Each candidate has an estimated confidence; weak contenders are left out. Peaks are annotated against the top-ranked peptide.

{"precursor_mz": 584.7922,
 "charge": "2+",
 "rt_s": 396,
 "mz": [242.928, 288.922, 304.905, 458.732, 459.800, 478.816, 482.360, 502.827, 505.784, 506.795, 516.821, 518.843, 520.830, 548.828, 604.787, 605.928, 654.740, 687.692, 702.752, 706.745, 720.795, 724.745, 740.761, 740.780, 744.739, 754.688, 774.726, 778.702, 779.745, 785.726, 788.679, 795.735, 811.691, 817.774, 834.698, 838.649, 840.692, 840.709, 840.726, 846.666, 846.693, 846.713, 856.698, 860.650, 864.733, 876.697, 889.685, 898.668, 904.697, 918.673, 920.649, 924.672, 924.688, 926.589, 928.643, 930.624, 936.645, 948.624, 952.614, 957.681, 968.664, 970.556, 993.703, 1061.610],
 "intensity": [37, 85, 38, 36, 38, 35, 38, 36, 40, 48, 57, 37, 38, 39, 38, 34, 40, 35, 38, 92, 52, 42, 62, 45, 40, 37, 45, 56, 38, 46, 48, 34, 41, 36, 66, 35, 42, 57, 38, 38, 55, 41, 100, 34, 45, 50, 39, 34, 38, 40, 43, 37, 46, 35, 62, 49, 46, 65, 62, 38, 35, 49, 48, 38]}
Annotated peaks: -
First choice: none found
Measured neutral mass: 1167.570 Da

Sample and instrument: Proteolysis: trypsin. Run on maXis.